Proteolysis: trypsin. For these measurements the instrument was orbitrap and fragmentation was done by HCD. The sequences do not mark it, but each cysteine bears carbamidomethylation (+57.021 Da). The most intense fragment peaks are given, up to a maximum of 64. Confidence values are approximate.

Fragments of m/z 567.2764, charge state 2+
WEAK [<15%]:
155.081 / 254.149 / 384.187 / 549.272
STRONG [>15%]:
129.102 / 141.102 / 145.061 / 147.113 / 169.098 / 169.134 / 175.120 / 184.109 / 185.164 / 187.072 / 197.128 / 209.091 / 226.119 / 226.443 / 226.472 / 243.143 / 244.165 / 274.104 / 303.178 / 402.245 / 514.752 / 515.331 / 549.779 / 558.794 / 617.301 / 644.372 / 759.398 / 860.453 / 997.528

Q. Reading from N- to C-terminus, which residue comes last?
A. Residue: arginine (R).

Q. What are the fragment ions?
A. 145.061 [b2]; 175.120 [y1]; 187.072 [int. GE]; 274.104 [b3]; 303.178 [y2]; 402.245 [y3]; 514.752 [y9-H2O++]; 515.331 [y4]; 644.372 [y5]; 759.398 [y6]; 860.453 [y7]

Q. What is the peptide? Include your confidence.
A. SGETDELVQR 0.99

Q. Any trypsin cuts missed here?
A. None were missed.

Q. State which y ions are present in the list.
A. y1, y2, y3, y4, y5, y6 and y7.

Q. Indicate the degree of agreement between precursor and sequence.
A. Calculated m/z 567.2753 implies an error of +2.0 ppm.

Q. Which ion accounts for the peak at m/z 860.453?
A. Identity of m/z 860.453: y7 - the last 7 residues (TDELVQR), charge 1+.